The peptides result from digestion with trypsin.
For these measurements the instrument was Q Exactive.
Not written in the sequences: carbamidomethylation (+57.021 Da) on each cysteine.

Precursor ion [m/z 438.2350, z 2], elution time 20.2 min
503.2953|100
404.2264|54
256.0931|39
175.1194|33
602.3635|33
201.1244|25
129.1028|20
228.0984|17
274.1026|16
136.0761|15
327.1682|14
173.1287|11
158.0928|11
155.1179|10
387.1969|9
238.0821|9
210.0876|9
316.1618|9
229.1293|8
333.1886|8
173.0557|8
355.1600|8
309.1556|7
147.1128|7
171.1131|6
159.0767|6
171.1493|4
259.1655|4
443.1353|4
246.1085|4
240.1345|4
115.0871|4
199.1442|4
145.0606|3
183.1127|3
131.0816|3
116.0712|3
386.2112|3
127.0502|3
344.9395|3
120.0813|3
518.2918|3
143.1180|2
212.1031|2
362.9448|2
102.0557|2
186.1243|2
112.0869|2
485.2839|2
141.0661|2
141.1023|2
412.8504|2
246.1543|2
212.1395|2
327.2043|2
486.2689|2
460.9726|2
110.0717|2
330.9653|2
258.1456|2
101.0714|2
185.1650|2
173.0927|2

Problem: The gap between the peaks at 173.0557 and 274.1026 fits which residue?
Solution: The spacing comes out at 101.0469. That corresponds to threonine (T), residue mass 101.0477.

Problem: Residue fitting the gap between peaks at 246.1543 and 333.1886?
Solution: Observed 87.0343, residue mass 87.0320, matched to serine (S).

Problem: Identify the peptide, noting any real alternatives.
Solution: DGTVVASAR [secure]

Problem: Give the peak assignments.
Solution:
175.12: y1 +R
246.15: y2 +A
333.19: y3 +S
404.23: y4 +A
503.30: y5 +V
602.36: y6 +V
173.06: b2 +DG
274.10: b3 +T
158.09: y1-17
229.13: y2-17
316.16: y3-17
386.21: y4-18
387.20: y4-17
485.28: y5-18
486.27: y5-17
256.09: b3-18
355.16: b4-18
145.06: a2
246.11: a3
131.08: internal-GT-28
141.07: internal-GT-18
143.12: internal-VA-28
159.08: internal-GT
171.11: internal-VA
171.15: internal-VV-28
173.13: internal-TV-28
183.11: internal-TV-18
199.14: internal-VV
201.12: internal-TV
240.13: internal-GTV-18
258.15: internal-GTV
112.09: Imm-R-17

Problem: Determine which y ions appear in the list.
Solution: y1, y2, y3, y4, y5 and y6.

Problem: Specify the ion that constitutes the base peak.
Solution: The peak at m/z 503.2953 belongs to y5, i.e. the last 5 residues (VASAR), charge 1+.

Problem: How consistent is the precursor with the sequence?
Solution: The calculated m/z is 438.2327, so the error is +5.3 ppm.